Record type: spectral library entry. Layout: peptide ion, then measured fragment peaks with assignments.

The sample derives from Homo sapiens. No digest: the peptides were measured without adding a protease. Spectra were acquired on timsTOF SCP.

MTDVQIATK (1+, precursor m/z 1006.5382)
319.201:0.13 [y3+]
330.251:0.11
338.222:0.10
344.171:0.21
348.123:0.36 [b3+]
397.213:0.12
414.236:0.12 [int. QIAT]
419.201:0.34 [a4+]
432.282:0.43 [y4+]
441.149:0.11
447.195:0.59 [b4+]
454.126:0.10
455.214:0.12
464.218:0.26
464.287:0.12
472.263:0.18
475.338:0.12
476.286:0.14
496.080:0.11
498.335:0.23
512.270:0.13
527.259:0.10
528.210:0.11
540.274:0.10
543.328:0.17
547.250:0.20 [a5+]
555.342:0.11
556.047:0.11
557.235:0.36 [b5-H2O+]
557.294:0.14
560.351:0.12 [y5+]
575.248:1.00 [b5+]
589.263:0.23
591.305:0.10
601.270:0.12
626.379:0.15
643.268:0.10
646.290:0.11
649.386:0.15
654.374:0.11
659.409:0.38 [y6+]
664.355:0.11
666.348:0.13
671.320:0.18 [b6-NH3+]
688.336:0.84 [b6+]
699.355:0.11
729.367:0.12
753.359:0.15
759.373:0.22 [b7+]
764.477:0.15
795.386:0.11
802.495:0.11
842.404:0.15 [b8-H2O+]
850.521:0.17
859.537:0.12
879.430:0.11
887.469:0.13
892.529:0.11
963.429:0.14
977.578:0.16
987.541:0.15
988.504:0.21 [prec-H2O+]
990.579:0.27
1038.119:0.10
P(correct): 99%

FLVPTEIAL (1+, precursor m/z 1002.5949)
261.163:0.04 [b2+]
310.143:0.09 [int. PTE-H2O]
314.172:0.01 [int. EIA]
328.154:0.25 [int. PTE]
344.191:0.01
360.230:0.02 [b3+]
381.181:0.02
397.212:0.01
398.256:0.02
399.190:0.03
413.242:0.10
423.224:0.02
427.224:0.03 [int. VPTE]
428.287:0.01
431.267:0.02
441.236:0.38 [int. PTEI]
445.282:0.04
457.282:0.05 [b4+]
473.313:0.01
484.280:0.06
491.252:0.01
494.262:0.03
503.284:0.01
512.275:0.32 [int. PTEIA]
516.356:0.01
531.332:0.01
540.304:0.03
542.300:0.01
544.348:0.02
546.312:0.01 [y5+]
555.295:0.01
560.310:0.02
570.296:0.03
588.306:0.12
597.355:0.02
602.356:0.01
607.346:0.02
611.342:0.04
625.358:0.05 [y6-H2O+]
628.361:0.01
631.345:0.01
641.326:0.01
642.345:0.02
643.368:1.00 [y6+]
653.386:0.02
659.344:0.06
669.361:0.07 [b6-H2O+]
673.395:0.04
683.374:0.03
687.374:0.24 [b6+]
701.389:0.19
724.428:0.03 [y7-H2O+]
738.434:0.02
742.439:0.15 [y7+]
755.443:0.02
758.410:0.01
772.439:0.19
782.444:0.03 [b7-H2O+]
800.457:0.20 [b7+]
843.504:0.03 [a8+]
853.480:0.01 [b8-H2O+]
871.496:0.11 [b8+]
984.585:0.01 [prec-H2O+]
985.481:0.03
P(correct): 99%

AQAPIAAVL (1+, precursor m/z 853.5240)
282.183:0.05 [int. API]
315.027:0.04
325.149:0.04
353.223:0.22 [int. APIA]
369.172:0.04
371.113:0.03
381.255:0.03
410.246:0.07 [int. QAPI]
413.216:0.03
413.263:0.04
424.258:0.13
436.260:0.05
441.252:0.05
452.288:0.23 [int. PIAAV]
465.257:0.03
468.316:0.05
472.224:0.03
480.277:0.07
498.256:0.04
512.307:0.16
513.293:0.06
523.328:0.31
524.323:0.04 [a6+]
527.326:0.03
535.286:0.04 [b6-NH3+]
540.253:0.03
543.319:0.07
552.321:0.39 [b6+]
553.317:0.06 [b6+ iso1]
554.249:0.03
564.320:0.03
568.366:0.04
579.331:0.05
583.384:0.70 [y6+]
595.355:0.18 [a7+]
606.341:0.08 [b7-NH3+]
609.067:0.06
609.219:0.05
610.063:0.25
611.054:1.00
611.135:0.05
612.390:0.08
620.382:0.06
623.351:0.67 [b7+]
629.076:0.08
634.368:0.05
640.370:0.19
641.365:0.03
649.416:0.05
651.395:0.04
654.422:0.13 [y7+]
677.397:0.08
705.393:0.07 [b8-NH3+]
707.456:0.04
722.283:0.04
722.420:0.48 [b8+]
737.317:0.03
739.438:0.04
791.378:0.03
799.360:0.03
816.459:0.03
827.459:0.03
835.504:0.06 [prec-H2O+]
836.445:0.21
P(correct): 99%

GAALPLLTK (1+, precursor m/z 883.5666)
248.167:0.01
268.172:0.07
269.154:0.01
282.178:0.03 [int. ALP]
313.187:0.03 [b4+]
324.230:0.14 [int. LPL]
354.257:0.02
361.249:0.08 [y3+]
380.253:0.02
381.251:0.06
383.245:0.02
395.268:0.02 [int. ALPL]
398.263:0.17
407.269:0.02
410.242:0.06 [b5+]
410.326:0.02
422.283:0.02
425.284:0.15 [int. PLLT]
426.272:0.08
442.306:0.04
452.296:0.02
463.331:0.02
466.342:0.02
467.066:0.02
470.291:0.01
474.326:0.06 [y4+]
484.314:0.08
495.334:0.03 [a6+]
506.321:0.02
508.358:0.02
523.324:0.35 [b6+]
535.362:0.01
553.369:0.10 [y5-H2O+]
555.312:0.01
562.330:0.03
566.321:0.02
571.383:1.00 [y5+]
581.363:0.02
591.413:0.02
608.415:0.04 [a7+]
624.370:0.02
636.409:0.17 [b7+]
638.413:0.02
644.232:0.01
666.450:0.02 [y6-H2O+]
684.472:0.08 [y6+]
691.458:0.02
693.422:0.02
719.456:0.04 [b8-H2O+]
734.425:0.02
737.462:0.14 [b8+]
740.458:0.04
755.504:0.04 [y7+]
768.456:0.10
772.426:0.01
776.213:0.01
782.507:0.02
827.559:0.02
835.586:0.02
838.557:0.03
848.527:0.02
854.544:0.14
865.287:0.01
865.544:0.12 [prec-H2O+]
P(correct): 99%

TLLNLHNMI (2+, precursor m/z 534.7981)
215.142:0.02 [b2+]
263.144:0.01 [y2+]
329.228:0.01
347.186:0.02
365.194:0.02 [int. NLH]
413.209:0.01
419.229:0.02
442.266:0.02 [b4+]
450.283:0.02
455.270:0.01
478.279:0.07 [int. LNLH]
479.239:0.02 [int. NLHN]
496.225:0.01
497.219:0.02 [y4-NH3+]
514.244:0.14 [y4+]
517.779:0.01
525.792:0.03 [prec-H2O++]
557.927:0.01
582.282:0.02
592.319:0.13
593.273:0.01
609.347:0.01
610.272:0.05
627.327:0.13 [y5+]
638.308:0.01
647.364:0.02
655.442:0.02
664.422:0.01 [a6+]
692.406:0.02 [b6+]
695.368:0.02
706.339:0.03
722.438:0.01
723.363:0.15
741.371:0.40 [y6+]
752.336:0.03
789.426:0.05 [b7-NH3+]
806.453:0.14 [b7+]
808.447:0.05
836.447:0.03
837.439:0.10 [y7-NH3+]
838.431:0.01 [y7-NH3+ iso1]
854.458:1.00 [y7+]
861.494:0.08
865.422:0.01
909.511:0.07 [a8+]
920.466:0.04 [b8-NH3+]
937.495:0.17 [b8+]
950.526:0.01 [y8-NH3+]
967.544:0.09 [y8+]
1022.584:0.02
1051.566:0.09
1068.584:0.47 [prec+]
P(correct): 99%